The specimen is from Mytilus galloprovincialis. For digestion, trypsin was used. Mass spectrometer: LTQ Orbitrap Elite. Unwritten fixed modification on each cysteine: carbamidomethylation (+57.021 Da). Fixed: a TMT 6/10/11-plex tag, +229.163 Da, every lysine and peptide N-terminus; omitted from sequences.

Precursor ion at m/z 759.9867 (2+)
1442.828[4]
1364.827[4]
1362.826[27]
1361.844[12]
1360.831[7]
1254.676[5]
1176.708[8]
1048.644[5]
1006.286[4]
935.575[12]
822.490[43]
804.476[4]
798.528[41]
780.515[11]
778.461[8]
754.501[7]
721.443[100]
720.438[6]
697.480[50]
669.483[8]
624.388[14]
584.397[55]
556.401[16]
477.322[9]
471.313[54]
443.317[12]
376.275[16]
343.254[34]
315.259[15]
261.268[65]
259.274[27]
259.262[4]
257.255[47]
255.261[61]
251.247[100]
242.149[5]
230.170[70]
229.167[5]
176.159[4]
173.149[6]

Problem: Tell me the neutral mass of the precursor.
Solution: 1517.959 Da, i.e. (m/z − 1.00728) × 2.

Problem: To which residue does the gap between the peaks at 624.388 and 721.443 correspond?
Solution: The peaks are 97.055 apart, matching proline (P) with residue mass 97.053.

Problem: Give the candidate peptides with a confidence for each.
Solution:
1. LQLLTPFTK - secure, 99%

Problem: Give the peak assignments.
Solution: y4 = 721.443; whole tag = 230.170; b3 = 584.397; b2 = 471.313; b4 = 697.480; y5 = 822.490; b5 = 798.528; b1 = 343.254; y1 = 376.275; a3 = 556.401; a1 = 315.259; y3 = 624.388; y6 = 935.575; a2 = 443.317; b5-H2O = 780.515; y2 = 477.322; y8 = 1176.708; a4 = 669.483; internal QL = 242.149; y5-H2O = 804.476

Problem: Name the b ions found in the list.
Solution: b1, b2, b3, b4 and b5.

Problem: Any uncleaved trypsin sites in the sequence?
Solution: Missed sites: 0.